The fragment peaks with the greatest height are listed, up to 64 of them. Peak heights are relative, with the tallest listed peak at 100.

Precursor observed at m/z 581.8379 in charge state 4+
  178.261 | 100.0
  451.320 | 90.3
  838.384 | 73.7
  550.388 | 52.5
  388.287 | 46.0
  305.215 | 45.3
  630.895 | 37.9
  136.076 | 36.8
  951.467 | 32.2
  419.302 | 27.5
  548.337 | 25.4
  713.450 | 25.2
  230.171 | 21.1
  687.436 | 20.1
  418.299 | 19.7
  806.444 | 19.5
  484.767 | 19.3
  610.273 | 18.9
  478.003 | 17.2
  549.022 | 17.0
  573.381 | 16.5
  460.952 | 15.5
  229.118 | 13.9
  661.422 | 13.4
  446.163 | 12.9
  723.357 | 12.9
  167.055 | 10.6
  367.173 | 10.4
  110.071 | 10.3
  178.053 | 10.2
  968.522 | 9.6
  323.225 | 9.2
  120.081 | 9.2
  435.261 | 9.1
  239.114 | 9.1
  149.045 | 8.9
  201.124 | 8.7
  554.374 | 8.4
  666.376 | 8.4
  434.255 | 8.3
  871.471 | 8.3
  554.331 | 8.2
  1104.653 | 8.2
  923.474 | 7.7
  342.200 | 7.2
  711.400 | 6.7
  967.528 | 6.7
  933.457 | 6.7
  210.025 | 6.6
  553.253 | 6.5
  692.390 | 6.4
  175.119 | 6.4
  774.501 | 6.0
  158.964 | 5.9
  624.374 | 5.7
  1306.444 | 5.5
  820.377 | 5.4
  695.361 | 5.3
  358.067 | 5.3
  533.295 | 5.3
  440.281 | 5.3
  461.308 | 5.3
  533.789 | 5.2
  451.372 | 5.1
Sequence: HTQWGLDLLDK(+304.21)YVK(+304.21)
Confidence: 0.99
Mods: a TMTpro tag on K11 and a TMTpro tag on K14 | Calculated monoisotopic mass: 2323.3185 Da | Explained intensity: 56% | Bond coverage: 12 of 13 | From protein: Cdc42-interacting protein 4 (Trip10, Q8CJ53)
Peaks accounted for: 110.071 (imm(H)), 136.076 (imm(Y)), 201.124 (LD-CO internal), 229.118 (LD internal), 239.114 (b2), 305.215 (intact tag), 342.200 (LDL internal), 367.173 (b3), 451.320 (y1), 548.337 (DK(+304.21) internal), 550.388 (y2), 553.253 (b4), 573.381 (y4++), 610.273 (b5), 630.895 (y5++), 661.422 (LDK(+304.21) internal), 687.436 (y6++), 695.361 (a6), 711.400 (DK(+304.21)Y internal), 713.450 (y3), 723.357 (b6), 774.501 (LLDK(+304.21) internal), 806.444 (b11++), 820.377 (b7-H2O), 838.384 (b7), 923.474 (a8), 933.457 (b8-H2O), 951.467 (b8)

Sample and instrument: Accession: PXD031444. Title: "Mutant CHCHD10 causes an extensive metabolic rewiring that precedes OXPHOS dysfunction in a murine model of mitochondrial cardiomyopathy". Taxonomy: Mus musculus. Recorded for this sample: material: heart. Peptides were produced with trypsin as the protease. These are HCD spectra acquired on Orbitrap Fusion Lumos.